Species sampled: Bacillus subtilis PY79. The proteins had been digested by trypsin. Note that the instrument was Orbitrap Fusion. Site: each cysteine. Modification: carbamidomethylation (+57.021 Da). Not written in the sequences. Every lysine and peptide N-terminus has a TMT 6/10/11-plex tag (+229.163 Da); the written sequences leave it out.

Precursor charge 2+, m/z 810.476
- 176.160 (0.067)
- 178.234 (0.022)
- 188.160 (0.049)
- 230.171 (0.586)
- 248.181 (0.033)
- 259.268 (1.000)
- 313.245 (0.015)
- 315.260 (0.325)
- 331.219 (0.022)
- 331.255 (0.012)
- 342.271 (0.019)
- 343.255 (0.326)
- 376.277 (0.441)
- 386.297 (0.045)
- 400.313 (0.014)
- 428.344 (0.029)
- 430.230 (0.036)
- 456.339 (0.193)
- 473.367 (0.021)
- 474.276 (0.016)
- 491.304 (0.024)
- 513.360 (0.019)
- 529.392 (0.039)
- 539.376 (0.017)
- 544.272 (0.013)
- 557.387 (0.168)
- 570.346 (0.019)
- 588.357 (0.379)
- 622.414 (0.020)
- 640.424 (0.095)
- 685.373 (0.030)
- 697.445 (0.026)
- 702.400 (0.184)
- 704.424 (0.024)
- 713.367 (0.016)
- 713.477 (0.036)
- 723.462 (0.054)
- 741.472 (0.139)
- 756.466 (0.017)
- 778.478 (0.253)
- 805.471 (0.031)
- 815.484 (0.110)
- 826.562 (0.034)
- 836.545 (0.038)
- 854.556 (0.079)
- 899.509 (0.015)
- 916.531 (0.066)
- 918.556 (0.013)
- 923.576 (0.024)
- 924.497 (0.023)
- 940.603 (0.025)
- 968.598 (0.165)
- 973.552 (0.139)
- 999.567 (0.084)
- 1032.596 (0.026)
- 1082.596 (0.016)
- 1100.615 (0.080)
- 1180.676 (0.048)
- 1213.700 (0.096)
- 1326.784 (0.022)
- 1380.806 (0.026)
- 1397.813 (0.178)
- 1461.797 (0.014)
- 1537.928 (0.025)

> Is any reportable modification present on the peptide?
Yes, list oxidation on M4.

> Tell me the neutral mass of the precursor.
1618.937 Da, from (m/z − 1.00728) × 2.

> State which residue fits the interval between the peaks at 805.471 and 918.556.
The match is leucine or isoleucine (L/I): gap 113.085, residue mass 113.084.

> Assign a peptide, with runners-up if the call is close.
ILTM[Oxidation]TINPDK [high]

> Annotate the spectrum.
376.277: y1
491.304: y2
588.357: y3
702.400: y4
815.484: y5
916.531: y6
343.255: b1
456.339: b2
557.387: b3
704.424: b4
805.471: b5
918.556: b6
1032.596: b7
474.276: y2-NH3
570.346: y3-H2O
685.373: y4-NH3
899.509: y6-NH3
999.567: y7-CH4SO
1100.615: y8-CH4SO
1213.700: y9-CH4SO
539.376: b3-H2O
640.424: b4-CH4SO
741.472: b5-CH4SO
854.556: b6-CH4SO
968.598: b7-CH4SO
1180.676: b9-CH4SO
315.260: a1
428.344: a2
529.392: a3
778.478: prec-CH4SO 2+
230.171: cleaved tag